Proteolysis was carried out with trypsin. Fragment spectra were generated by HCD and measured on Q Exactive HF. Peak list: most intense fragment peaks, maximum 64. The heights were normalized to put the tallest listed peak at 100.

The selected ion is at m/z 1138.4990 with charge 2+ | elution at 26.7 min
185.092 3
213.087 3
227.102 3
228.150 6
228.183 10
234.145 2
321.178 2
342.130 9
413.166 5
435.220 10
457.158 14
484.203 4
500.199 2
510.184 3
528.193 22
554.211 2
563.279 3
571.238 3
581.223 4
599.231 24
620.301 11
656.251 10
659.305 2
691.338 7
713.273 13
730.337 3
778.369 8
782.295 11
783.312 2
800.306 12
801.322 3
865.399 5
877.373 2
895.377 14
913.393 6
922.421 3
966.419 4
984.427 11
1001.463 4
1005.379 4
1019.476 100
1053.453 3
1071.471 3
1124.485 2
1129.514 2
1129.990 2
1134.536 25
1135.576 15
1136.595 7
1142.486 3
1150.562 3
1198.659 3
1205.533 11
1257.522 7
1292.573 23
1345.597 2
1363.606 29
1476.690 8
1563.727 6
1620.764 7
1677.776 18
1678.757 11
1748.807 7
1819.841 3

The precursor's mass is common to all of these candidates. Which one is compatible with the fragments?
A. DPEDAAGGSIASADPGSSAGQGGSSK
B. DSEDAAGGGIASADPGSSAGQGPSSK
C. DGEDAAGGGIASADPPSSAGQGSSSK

A, namely DPEDAAGGSIASADPGSSAGQGGSSK. The b and y ion matches total 30 for A, 2 for B and 2 for C.

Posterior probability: 0.99
Peak assignments:
185.092 a2
213.087 b2
227.102 int. PE
234.145 y2
321.178 y3
342.130 b3
413.166 int. PEDA
435.220 y5
457.158 b4
484.203 int. PEDAA
500.199 a5
510.184 b5-H2O
528.193 b5
563.279 y6
571.238 a6
581.223 b6-H2O
599.231 b6
620.301 y7
656.251 b7
691.338 y8
713.273 b8
730.337 y17-NH3++
778.369 y9
782.295 b9-H2O
800.306 b9
865.399 y10
895.377 b10-H2O
913.393 b10
922.421 y11
966.419 b11-H2O
984.427 b11
1001.463 y12-H2O
1019.476 y12
1053.453 b12-H2O
1124.485 b13-H2O
1129.990 precursor-NH3++
1142.486 b13
1205.533 y14
1257.522 b14
1292.573 y15
1345.597 y16-H2O
1363.606 y16
1476.690 y17
1563.727 y18
1677.776 y20
1748.807 y21
1819.841 y22